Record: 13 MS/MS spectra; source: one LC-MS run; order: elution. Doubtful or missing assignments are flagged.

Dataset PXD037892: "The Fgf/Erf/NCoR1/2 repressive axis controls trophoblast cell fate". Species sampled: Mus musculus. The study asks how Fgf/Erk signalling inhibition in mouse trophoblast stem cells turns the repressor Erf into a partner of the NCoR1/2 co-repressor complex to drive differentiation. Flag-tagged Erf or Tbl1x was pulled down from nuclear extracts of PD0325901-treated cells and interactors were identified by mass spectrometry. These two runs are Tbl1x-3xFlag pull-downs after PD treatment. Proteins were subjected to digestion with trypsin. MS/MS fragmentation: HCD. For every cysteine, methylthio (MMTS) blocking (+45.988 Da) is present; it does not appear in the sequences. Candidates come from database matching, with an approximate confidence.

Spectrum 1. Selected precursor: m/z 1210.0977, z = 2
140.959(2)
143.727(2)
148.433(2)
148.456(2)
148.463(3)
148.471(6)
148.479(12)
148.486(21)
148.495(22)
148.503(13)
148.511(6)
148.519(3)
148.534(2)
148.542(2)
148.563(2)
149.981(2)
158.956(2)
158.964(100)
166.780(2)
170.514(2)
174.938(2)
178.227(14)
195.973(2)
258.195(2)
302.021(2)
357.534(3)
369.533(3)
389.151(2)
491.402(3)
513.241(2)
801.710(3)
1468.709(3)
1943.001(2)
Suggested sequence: not identified

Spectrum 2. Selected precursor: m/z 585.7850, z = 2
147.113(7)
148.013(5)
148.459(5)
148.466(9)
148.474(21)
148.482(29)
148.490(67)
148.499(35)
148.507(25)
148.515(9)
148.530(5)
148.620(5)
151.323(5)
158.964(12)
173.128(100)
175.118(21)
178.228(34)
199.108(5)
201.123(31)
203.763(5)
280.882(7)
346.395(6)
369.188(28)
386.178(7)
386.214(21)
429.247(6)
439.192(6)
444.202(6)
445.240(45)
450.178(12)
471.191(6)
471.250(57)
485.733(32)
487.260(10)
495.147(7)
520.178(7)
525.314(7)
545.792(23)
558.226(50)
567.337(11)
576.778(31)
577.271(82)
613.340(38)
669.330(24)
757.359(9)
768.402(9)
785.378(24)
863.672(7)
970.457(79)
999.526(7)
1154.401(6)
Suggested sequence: NDRGDQVPNR
Estimated confidence: likely, 75%
Could also be: none close
Assignments:
147.113(7) (unknown)
148.013(5) (unknown)
148.459(5) (unknown)
148.466(9) (unknown)
148.474(21) (unknown)
148.482(29) (unknown)
148.490(67) (unknown)
148.499(35) (unknown)
148.507(25) (unknown)
148.515(9) (unknown)
148.530(5) (unknown)
148.620(5) (unknown)
151.323(5) (unknown)
158.964(12) (unknown)
173.128(100) (unknown)
175.118(21) (y1)
178.228(34) (unknown)
199.108(5) (unknown)
201.123(31) (unknown)
203.763(5) (unknown)
280.882(7) (unknown)
346.395(6) (unknown)
369.188(28) (y3-NH3)
386.178(7) (b3)
386.214(21) (y3)
429.247(6) (unknown)
439.192(6) (unknown)
444.202(6) (unknown)
445.240(45) (unknown)
450.178(12) (unknown)
471.191(6) (unknown)
471.250(57) (y8++)
485.733(32) (unknown)
487.260(10) (unknown)
495.147(7) (unknown)
520.178(7) (unknown)
525.314(7) (unknown)
545.792(23) (unknown)
558.226(50) (b5)
567.337(11) (unknown)
576.778(31) (p-H2O++)
577.271(82) (p-NH3++)
613.340(38) (y5)
669.330(24) (unknown)
757.359(9) (unknown)
768.402(9) (unknown)
785.378(24) (unknown)
863.672(7) (unknown)
970.457(79) (unknown)
999.526(7) (unknown)
1154.401(6) (unknown)

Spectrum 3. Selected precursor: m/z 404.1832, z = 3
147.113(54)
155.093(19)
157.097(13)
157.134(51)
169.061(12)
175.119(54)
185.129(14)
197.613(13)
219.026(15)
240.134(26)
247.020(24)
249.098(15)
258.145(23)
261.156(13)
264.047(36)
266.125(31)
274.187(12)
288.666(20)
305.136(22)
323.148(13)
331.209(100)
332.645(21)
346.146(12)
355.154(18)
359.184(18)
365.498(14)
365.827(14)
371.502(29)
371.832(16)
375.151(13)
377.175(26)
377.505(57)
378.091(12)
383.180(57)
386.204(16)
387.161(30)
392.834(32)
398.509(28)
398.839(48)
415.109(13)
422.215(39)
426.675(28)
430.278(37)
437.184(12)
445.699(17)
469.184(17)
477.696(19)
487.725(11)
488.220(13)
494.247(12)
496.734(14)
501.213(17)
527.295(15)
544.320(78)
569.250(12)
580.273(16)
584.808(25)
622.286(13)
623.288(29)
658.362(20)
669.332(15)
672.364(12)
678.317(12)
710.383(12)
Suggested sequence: no peptide assigned

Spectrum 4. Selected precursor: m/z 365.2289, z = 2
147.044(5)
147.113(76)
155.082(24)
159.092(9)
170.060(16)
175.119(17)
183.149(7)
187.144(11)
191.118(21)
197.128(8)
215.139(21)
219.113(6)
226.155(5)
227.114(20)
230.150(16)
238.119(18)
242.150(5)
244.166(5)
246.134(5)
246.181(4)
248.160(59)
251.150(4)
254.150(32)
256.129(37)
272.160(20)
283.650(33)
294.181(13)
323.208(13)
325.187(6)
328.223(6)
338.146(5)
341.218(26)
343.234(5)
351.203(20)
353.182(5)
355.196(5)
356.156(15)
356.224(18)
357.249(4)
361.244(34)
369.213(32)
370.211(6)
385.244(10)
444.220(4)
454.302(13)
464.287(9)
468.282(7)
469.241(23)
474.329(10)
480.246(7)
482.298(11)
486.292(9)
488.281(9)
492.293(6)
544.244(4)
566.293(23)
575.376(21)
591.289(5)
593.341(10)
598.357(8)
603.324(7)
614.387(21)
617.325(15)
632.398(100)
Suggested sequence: PGTILTK
Estimated confidence: probable, 90%
Could also be: none close
PTMs: none
Calculated mass: 728.4432 Da
Assignments:
147.044(5) (unknown)
147.113(76) (y1)
155.082(24) (b2)
159.092(9) (unknown)
170.060(16) (unknown)
175.119(17) (unknown)
183.149(7) (unknown)
187.144(11) (int. TI-CO)
191.118(21) (unknown)
197.128(8) (int. TI-H2O)
215.139(21) (int. TI)
219.113(6) (unknown)
226.155(5) (unknown)
227.114(20) (unknown)
230.150(16) (y2-H2O)
238.119(18) (b3-H2O)
242.150(5) (unknown)
244.166(5) (unknown)
246.134(5) (unknown)
246.181(4) (unknown)
248.160(59) (y2)
251.150(4) (unknown)
254.150(32) (int. GTI-H2O)
256.129(37) (b3)
272.160(20) (int. GTI)
283.650(33) (unknown)
294.181(13) (unknown)
323.208(13) (unknown)
325.187(6) (unknown)
328.223(6) (int. TIL)
338.146(5) (unknown)
341.218(26) (a4)
343.234(5) (y3-H2O)
351.203(20) (b4-H2O)
353.182(5) (unknown)
355.196(5) (unknown)
356.156(15) (unknown)
356.224(18) (p-H2O++)
357.249(4) (unknown)
361.244(34) (y3)
369.213(32) (b4)
370.211(6) (unknown)
385.244(10) (int. GTIL)
444.220(4) (unknown)
454.302(13) (a5)
464.287(9) (b5-H2O)
468.282(7) (unknown)
469.241(23) (unknown)
474.329(10) (y4)
480.246(7) (unknown)
482.298(11) (b5)
486.292(9) (unknown)
488.281(9) (unknown)
492.293(6) (unknown)
544.244(4) (unknown)
566.293(23) (unknown)
575.376(21) (y5)
591.289(5) (unknown)
593.341(10) (unknown)
598.357(8) (unknown)
603.324(7) (unknown)
614.387(21) (y6-H2O)
617.325(15) (unknown)
632.398(100) (y6)

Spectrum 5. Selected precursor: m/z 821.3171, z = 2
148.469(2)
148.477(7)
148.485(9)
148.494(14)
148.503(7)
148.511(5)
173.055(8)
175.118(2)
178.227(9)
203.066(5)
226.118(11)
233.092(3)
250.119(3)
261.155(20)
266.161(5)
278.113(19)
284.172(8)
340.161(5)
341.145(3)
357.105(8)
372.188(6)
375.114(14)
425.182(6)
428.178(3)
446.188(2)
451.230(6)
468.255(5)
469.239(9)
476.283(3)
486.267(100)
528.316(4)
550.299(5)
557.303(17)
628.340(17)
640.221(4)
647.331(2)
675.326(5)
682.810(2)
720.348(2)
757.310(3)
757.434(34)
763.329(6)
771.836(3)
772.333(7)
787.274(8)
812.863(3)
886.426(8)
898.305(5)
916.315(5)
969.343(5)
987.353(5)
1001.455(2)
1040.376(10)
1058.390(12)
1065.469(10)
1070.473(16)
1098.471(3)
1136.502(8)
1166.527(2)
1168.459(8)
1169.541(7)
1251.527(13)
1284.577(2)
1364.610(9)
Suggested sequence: no reliable match
Part of the spectrum fits: YNLDASEEEDSNKK (2+, m/z 821.37): b2 = 278.113, y4 = 476.283, y6 = 720.348, y9 = 1065.469, y10 = 1136.502, y11 = 1251.527, y12 = 1364.610

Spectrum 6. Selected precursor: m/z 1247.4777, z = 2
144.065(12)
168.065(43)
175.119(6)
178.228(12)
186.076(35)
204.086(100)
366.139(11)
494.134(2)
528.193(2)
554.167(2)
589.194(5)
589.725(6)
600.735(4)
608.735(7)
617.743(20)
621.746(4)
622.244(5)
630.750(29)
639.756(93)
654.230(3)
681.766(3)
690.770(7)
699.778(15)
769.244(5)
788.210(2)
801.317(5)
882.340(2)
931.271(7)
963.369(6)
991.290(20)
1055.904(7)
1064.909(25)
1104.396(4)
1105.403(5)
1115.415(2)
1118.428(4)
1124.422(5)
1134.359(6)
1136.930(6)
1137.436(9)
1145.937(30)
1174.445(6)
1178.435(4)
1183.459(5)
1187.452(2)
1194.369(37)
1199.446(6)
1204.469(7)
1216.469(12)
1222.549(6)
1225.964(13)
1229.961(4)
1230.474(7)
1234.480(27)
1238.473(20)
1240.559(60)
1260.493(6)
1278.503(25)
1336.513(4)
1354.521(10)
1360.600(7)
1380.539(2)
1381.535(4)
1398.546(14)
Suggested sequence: none found

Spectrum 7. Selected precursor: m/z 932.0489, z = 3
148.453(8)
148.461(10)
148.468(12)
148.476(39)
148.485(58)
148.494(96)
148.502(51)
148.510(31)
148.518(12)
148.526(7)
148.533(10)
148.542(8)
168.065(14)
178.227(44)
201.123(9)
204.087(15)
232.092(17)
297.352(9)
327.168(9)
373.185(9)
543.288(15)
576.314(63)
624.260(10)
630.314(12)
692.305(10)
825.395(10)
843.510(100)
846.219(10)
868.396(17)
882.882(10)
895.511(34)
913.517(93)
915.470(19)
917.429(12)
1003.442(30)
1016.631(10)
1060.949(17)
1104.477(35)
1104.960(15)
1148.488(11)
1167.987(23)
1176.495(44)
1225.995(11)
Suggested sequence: no reliable match

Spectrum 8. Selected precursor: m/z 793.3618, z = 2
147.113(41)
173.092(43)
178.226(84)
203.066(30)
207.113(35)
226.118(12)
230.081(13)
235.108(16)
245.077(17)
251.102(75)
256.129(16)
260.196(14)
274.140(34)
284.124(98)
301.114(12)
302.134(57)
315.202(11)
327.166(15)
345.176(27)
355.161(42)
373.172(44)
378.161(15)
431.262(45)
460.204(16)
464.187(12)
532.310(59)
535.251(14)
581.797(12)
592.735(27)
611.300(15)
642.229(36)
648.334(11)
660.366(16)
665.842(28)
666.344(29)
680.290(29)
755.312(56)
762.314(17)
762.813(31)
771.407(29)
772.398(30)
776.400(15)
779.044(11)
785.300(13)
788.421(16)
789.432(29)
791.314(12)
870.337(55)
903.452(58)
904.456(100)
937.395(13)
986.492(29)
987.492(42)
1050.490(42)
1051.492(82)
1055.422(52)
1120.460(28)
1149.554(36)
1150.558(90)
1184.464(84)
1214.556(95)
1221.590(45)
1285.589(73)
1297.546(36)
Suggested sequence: not identified

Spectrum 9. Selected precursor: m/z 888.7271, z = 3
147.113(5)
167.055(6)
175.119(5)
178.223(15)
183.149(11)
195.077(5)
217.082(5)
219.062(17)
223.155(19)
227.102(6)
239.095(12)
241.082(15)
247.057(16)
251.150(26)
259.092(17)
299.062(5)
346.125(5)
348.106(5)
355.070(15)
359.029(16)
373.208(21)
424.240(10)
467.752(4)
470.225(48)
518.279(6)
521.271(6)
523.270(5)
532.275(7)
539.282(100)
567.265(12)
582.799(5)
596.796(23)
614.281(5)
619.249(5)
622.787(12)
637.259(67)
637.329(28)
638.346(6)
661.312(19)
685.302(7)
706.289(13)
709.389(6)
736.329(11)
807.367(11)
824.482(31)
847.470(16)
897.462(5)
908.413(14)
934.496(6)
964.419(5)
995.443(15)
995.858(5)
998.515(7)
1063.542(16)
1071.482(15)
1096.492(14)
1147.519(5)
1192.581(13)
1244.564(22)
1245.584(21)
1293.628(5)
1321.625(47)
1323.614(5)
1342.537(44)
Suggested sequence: unknown

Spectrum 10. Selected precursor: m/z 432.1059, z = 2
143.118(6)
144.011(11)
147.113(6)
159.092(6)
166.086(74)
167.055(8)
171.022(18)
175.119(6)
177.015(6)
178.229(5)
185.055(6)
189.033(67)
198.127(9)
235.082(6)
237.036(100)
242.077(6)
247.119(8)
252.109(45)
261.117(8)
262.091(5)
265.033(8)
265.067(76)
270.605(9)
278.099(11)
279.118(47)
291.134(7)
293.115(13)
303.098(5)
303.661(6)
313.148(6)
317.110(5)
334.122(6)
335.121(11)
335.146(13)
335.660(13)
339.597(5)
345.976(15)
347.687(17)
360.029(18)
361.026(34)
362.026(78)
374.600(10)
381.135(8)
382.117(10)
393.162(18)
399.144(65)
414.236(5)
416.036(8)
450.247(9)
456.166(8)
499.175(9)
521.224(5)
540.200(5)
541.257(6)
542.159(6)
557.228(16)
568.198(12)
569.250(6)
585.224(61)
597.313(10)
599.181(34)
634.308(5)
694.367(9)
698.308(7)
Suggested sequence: none found

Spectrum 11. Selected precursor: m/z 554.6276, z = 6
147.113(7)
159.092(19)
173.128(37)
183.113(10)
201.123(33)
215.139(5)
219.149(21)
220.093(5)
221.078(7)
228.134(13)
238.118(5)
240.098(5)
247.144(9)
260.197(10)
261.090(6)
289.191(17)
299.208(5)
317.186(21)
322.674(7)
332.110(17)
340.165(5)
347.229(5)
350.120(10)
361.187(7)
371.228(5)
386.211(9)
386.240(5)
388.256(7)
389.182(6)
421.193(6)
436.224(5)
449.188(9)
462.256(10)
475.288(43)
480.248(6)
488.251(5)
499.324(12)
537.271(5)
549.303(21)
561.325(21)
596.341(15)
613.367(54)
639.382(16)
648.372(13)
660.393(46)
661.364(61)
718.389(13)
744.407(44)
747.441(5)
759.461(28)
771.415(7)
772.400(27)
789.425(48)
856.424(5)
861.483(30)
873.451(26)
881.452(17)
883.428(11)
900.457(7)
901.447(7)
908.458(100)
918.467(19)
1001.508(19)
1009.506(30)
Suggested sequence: no reliable match
Part of the spectrum fits: VTCVVVDISK (2+, m/z 554.79): y1 = 147.113, b2 = 201.123, y3 = 347.229, b3 = 350.120, b4 = 449.188, y4 = 462.256, y5 = 561.325, y6 = 660.393, y7 = 759.461, y8 = 908.458, y9 = 1009.506

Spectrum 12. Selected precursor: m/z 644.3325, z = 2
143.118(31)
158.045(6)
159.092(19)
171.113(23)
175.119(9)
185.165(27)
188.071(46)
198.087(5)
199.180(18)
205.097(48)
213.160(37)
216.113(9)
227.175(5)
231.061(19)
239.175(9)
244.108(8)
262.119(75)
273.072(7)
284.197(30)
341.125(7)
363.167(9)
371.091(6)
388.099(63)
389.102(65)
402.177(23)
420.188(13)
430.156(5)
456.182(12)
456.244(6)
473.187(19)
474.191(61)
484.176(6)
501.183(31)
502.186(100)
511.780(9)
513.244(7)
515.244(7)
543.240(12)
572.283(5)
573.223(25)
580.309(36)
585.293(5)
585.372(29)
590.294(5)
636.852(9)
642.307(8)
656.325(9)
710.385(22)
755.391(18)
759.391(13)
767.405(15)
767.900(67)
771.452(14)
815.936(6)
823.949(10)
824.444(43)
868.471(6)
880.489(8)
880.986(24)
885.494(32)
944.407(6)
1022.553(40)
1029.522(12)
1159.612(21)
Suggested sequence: no peptide assigned

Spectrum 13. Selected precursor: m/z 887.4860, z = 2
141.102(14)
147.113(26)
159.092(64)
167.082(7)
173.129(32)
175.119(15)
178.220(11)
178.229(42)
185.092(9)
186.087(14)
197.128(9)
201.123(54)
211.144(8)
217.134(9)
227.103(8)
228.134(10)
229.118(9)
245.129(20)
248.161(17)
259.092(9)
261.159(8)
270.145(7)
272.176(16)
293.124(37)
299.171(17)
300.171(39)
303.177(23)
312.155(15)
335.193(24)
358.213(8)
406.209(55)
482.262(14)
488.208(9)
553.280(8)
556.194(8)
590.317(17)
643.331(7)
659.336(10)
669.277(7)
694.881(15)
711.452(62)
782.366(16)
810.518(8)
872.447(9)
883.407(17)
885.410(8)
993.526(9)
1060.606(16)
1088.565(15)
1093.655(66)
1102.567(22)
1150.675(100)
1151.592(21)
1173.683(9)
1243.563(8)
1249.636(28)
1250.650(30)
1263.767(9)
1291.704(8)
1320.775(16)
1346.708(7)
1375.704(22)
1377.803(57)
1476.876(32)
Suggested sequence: GQLLIFGATNWDLIGR
Estimated confidence: unlikely, 35%
Could also be: none close
Assignments:
141.102(14) (unknown)
147.113(26) (unknown)
159.092(64) (Imm-W)
167.082(7) (unknown)
173.129(32) (unknown)
175.119(15) (y1)
178.220(11) (unknown)
178.229(42) (unknown)
185.092(9) (unknown)
186.087(14) (b2)
197.128(9) (unknown)
201.123(54) (unknown)
211.144(8) (unknown)
217.134(9) (unknown)
227.103(8) (unknown)
228.134(10) (unknown)
229.118(9) (unknown)
245.129(20) (unknown)
248.161(17) (unknown)
259.092(9) (unknown)
261.159(8) (unknown)
270.145(7) (unknown)
272.176(16) (unknown)
293.124(37) (unknown)
299.171(17) (b3)
300.171(39) (unknown)
303.177(23) (unknown)
312.155(15) (unknown)
335.193(24) (unknown)
358.213(8) (unknown)
406.209(55) (unknown)
482.262(14) (unknown)
488.208(9) (unknown)
553.280(8) (unknown)
556.194(8) (unknown)
590.317(17) (unknown)
643.331(7) (unknown)
659.336(10) (unknown)
669.277(7) (unknown)
694.881(15) (unknown)
711.452(62) (unknown)
782.366(16) (unknown)
810.518(8) (unknown)
872.447(9) (unknown)
883.407(17) (unknown)
885.410(8) (unknown)
993.526(9) (unknown)
1060.606(16) (unknown)
1088.565(15) (unknown)
1093.655(66) (unknown)
1102.567(22) (y10)
1150.675(100) (unknown)
1151.592(21) (unknown)
1173.683(9) (unknown)
1243.563(8) (unknown)
1249.636(28) (y11)
1250.650(30) (y11 M+1)
1263.767(9) (unknown)
1291.704(8) (unknown)
1320.775(16) (unknown)
1346.708(7) (unknown)
1375.704(22) (unknown)
1377.803(57) (unknown)
1476.876(32) (unknown)